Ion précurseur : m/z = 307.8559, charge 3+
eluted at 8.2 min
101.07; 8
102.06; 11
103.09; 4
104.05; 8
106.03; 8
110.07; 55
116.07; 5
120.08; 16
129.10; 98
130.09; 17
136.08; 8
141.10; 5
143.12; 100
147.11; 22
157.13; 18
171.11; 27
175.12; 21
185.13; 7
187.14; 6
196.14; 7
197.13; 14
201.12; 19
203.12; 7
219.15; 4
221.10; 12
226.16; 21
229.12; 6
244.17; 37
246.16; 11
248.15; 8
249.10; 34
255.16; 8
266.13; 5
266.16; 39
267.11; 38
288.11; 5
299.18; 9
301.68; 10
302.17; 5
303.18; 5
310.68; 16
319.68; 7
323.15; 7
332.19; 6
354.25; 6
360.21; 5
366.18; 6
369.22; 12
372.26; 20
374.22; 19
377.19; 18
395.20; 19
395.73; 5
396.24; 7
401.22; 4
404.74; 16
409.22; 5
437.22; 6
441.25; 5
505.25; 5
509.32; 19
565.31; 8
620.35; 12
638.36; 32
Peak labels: y1-H2O at 129.10 | H immonium at 110.07 | y2 at 244.17 | y5 at 638.36 | y1 at 147.11 | y2-H2O at 226.16 | y3 at 372.26 | y4 at 509.32 | a2 at 157.13 | y1-NH3 at 130.09 | y7++ at 404.74 | y5-H2O++ at 310.68 | y5-H2O at 620.35 | y6++ at 369.22 | E immonium at 102.06 | y4++ at 255.16 | y5++ at 319.68 | b2 at 185.13 | y3-H2O at 354.25 | int. AVEH at 437.22 | int. VEH at 366.18 | y7-H2O++ at 395.73 | y6-H2O++ at 360.21
Interpretation: LAVEHKPK (confidence 0.99)
PTMs: none
Bond coverage: 7 of 7
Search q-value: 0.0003

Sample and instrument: The enzyme used for digestion was trypsin. Instrument = Q Exactive; fragmentation = HCD.